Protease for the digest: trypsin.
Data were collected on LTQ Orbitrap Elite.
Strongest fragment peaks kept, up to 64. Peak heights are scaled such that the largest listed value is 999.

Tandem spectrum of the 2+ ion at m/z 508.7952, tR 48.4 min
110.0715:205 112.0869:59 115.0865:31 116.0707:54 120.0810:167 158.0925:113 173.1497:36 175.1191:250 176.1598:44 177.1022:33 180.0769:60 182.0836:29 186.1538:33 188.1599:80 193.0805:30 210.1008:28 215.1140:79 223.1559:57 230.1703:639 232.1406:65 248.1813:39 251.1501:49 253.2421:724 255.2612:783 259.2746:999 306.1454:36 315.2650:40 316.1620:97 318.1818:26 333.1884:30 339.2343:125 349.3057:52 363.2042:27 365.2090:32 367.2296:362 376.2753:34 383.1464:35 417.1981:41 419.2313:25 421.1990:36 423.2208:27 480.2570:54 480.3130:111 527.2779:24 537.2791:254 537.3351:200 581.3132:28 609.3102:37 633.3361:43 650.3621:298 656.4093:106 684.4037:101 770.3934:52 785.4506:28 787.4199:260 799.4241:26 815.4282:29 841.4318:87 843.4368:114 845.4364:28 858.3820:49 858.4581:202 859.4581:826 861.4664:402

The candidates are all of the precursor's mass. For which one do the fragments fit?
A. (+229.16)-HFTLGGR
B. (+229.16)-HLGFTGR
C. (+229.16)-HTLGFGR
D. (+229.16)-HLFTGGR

Candidate B, (+229.16)-HLGFTGR.

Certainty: very high
What each peak is: immonium H 110.0715, immonium R-NH3 112.0869, immonium F 120.0810, y1-NH3 158.0925, y1 175.1191, y2-NH3 215.1140, cleaved tag 230.1703, y2 232.1406, int. GFT 306.1454, y3-NH3 316.1620, int. LGF 318.1818, y3 333.1884, a1 339.2343, b1 367.2296, int. LGFT 419.2313, y4 480.2570, b2 480.3130, y5 537.2791, b3 537.3351, y6-NH3 633.3361, y6 650.3621, a4 656.4093, b4 684.4037, b5 785.4506